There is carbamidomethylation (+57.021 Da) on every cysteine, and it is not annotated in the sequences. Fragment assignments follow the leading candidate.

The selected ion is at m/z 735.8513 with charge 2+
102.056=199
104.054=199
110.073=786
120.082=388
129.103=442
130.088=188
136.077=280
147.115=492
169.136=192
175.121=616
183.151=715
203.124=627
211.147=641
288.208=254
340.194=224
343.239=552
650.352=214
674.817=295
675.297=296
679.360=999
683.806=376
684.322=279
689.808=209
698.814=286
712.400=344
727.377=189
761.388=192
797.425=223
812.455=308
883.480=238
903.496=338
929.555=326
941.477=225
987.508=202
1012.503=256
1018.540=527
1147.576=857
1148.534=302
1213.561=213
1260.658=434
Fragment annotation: 147.12 -> y1+, 650.35 -> y6+, 797.43 -> y7+, 129.10 -> y1-H2O+, 130.09 -> y1-NH3+, 102.06 -> E immonium, 120.08 -> F immonium
Peptide call: ASEEQEFAEGFVK
Certainty: likely
Not ruled out: n/a
Neutral mass: 1469.688 Da

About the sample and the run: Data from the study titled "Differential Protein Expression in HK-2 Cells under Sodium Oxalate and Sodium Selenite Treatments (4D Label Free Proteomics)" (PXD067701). organism=Homo sapiens. Experimental condition: strain: HK-2; material: cells. Proteins were cut into peptides with trypsin. Instrument used: Q Exactive. Fragmentation used: HCD.